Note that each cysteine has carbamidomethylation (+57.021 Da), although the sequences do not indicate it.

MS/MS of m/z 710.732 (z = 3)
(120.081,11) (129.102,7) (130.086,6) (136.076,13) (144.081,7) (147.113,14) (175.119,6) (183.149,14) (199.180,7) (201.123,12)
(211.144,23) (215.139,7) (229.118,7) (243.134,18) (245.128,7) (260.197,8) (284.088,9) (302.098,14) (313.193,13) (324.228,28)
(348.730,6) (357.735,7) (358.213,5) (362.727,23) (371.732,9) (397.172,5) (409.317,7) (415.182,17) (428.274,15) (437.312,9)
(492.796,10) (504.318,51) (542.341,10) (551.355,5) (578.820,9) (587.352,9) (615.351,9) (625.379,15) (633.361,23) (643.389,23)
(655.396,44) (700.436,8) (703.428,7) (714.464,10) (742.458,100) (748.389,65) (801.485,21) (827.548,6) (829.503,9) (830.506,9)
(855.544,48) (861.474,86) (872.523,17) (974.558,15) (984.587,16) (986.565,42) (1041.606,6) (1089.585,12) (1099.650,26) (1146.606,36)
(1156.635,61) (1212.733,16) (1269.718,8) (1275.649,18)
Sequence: (carb)-RTKLTVLEGDILDEPFLK
Match confidence: 95%
Modifications: carbamylation on the N-terminus; Intensity explained: 71%; Bonds covered: 13 of 17; Protein: 3 beta-hydroxysteroid dehydrogenase/Delta 5-->4-isomerase type 2 (HSD3B2, P26439); Location: 52-69; Order not shown by the fragments: R1-L4, P15-F16
Annotated peaks: 147.113 (y1 +K), 260.197 (y2 +L), 504.318 (y4 +PF), 633.361 (y5 +E), 748.389 (y6 +D), 861.474 (y7 +L), 974.558 (y8 +I), 1089.585 (y9 +D), 1146.606 (y10 +G), 1275.649 (y11 +E), 542.341 (b4), 643.389 (b5 +T), 742.458 (b6 +V), 371.732 (b6++), 855.544 (b7 +L), 428.274 (b7++), 984.587 (b8 +E), 492.796 (b8++), 1041.606 (b9 +G), 1156.635 (b10 +D), 578.820 (b10++), 1269.718 (b11 +I), 129.102 (y1-H2O), 130.086 (y1-NH3), 615.351 (y5-H2O), 625.379 (b5-H2O), 313.193 (b5-H2O++), 362.727 (b6-H2O++), 714.464 (a6), 827.548 (a7), 201.123 (int TV), 215.139 (int LT), 229.118 (int DI), 243.134 (int LE), 245.128 (int PF), 284.088 (int EGD-H2O), 302.098 (int EGD), 358.213 (int PFL), 415.182 (int LEGD), 120.081 (F immonium)

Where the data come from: In terms of species, the sample is from Homo sapiens. Experimental condition: clinical group: histologically normal; time: adult; material: adrenal gland; extract: SDS-PAGE gel protein fractionation; method: gel fractionation, LTQ Orbitrap Velos; fraction: 09. Frag. method: HCD.